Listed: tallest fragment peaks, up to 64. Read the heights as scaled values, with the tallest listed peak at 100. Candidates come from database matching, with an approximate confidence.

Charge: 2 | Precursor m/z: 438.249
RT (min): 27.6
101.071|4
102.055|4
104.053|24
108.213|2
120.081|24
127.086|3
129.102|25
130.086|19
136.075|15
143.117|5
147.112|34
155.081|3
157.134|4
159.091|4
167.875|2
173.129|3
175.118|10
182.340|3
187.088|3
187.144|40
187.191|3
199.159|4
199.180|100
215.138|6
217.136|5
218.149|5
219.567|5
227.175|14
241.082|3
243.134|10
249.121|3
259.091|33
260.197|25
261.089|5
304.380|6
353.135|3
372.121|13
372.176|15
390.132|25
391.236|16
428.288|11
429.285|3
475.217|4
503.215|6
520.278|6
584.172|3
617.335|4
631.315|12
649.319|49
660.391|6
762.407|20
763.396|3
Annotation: y1 at 147.11, y2 at 260.20, y3 at 391.24, y4 at 520.28, y5 at 649.32, y6 at 762.41, b2 at 227.18, y1-18 at 129.10, y1-17 at 130.09, y5-18 at 631.32, a2 at 199.18, int. IE-28 at 215.14, int. EE-18 at 241.08, int. IE at 243.13, int. EE at 259.09, int. EM at 261.09, int. EEM-18 at 372.12, int. IEE at 372.18, int. EEM at 390.13, int. IEEM at 503.22, imm. E at 102.06, imm. M at 104.05
Peptide: LIEEMIK
How sure: very likely
Modifications: none; Elemental formula: C39H70N8O12S; Calculated monoisotopic mass: 874.4834 Da; Intensity explained: 71%; Bonds covered: 6 of 6

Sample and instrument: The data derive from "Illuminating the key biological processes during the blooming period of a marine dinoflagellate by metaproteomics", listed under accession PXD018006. Taxonomy: Prorocentrum donghaiense. Sample conditions: material: cells (field phytoplankton); setting: coastal sea, dinoflagellate bloom area; extract: tryptic peptides, high-pH reversed-phase fraction. Protein cleavage by trypsin. Run on Q Exactive HF, fragmented with HCD.